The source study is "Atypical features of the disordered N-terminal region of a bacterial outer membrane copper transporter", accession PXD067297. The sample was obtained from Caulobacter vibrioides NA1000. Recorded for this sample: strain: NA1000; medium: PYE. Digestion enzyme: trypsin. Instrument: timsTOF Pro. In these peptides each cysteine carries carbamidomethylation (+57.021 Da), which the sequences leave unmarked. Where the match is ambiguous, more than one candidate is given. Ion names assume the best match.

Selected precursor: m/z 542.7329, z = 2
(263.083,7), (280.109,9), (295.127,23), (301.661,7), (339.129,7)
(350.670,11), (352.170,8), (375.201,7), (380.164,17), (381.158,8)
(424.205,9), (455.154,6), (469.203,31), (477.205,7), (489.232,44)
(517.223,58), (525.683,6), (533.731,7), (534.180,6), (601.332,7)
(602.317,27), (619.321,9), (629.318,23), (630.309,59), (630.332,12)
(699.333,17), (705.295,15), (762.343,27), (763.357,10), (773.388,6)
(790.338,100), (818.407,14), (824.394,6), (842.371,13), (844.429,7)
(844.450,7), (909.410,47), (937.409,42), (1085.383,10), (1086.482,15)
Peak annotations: {"y2+": 295.127, "a4+": 352.170, "b4+": 380.164, "y3+": 455.154, "b8++": 469.203, "y7-NH3++": 477.205, "a5+": 489.232, "b5+": 517.223, "p-H2O++": 533.731, "b6+": 630.309, "y5+": 705.295, "a7+": 762.343, "b7+": 790.338, "y6+": 842.371, "a8+": 909.410, "b8+": 937.409}
Candidate sequences:
  GGQHHICFE | confident, 99%
Theoretical neutral mass: 1083.4556 Da | Share of listed intensity explained: 67% | Bond coverage: 6 of 8 | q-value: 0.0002 | Observed mass: 1083.451 Da | Specificity: one end was not made by the enzyme | Order not shown by the fragments: G1-Q3